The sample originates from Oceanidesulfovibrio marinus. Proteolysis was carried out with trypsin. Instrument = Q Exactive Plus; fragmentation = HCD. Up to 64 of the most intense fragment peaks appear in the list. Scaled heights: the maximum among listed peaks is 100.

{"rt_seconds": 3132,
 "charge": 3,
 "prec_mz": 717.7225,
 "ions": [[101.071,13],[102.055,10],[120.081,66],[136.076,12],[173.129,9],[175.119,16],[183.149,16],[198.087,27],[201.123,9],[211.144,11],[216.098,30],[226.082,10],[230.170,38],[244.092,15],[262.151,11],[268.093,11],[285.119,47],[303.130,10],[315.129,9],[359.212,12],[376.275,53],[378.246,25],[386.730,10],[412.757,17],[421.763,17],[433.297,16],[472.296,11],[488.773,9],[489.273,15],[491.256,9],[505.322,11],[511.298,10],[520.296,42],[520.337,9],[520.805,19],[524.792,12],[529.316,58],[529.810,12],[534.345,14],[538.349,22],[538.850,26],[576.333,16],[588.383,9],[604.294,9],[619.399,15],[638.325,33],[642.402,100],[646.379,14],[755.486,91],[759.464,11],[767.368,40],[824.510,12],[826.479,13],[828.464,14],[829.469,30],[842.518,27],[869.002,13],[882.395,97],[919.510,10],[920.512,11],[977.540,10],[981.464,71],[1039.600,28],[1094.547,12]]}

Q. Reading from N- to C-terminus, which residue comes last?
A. Arginine, symbol R.

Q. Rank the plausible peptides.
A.
1) [TMT6plex]-AIDLLSQSLVN[Deamidated]EFTQSR [confident]

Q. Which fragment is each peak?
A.
642.402 b(4)
882.395 y(7)
755.486 b(5)
981.464 y(8)
120.081 immonium F
529.316 b(3)
285.119 int(SQS-H2O)
767.368 y(6)
230.170 whole tag
638.325 y(5)
216.098 int(SQ)
1039.600 b(8)-H2O
842.518 b(6)
198.087 int(SQ-H2O)
175.119 y(1)
101.071 immonium Q
1094.547 y(9)
824.510 b(6)-H2O
262.151 y(2)
303.130 int(SQS)
102.055 immonium E
201.123 int(LS)
173.129 int(LS-CO)
491.256 y(4)

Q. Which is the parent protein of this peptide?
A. Curli production assembly/transport component CsgG (E8L03_15730, A0ABX6NI27), residues 162 to 178; number of other genes with the same peptide: 1.

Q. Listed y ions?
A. y1, y2, y4, y5, y6, y7, y8 and y9.

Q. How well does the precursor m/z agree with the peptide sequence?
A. A theoretical m/z of 717.7213 puts the error at +1.6 ppm.

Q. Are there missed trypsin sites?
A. No, none.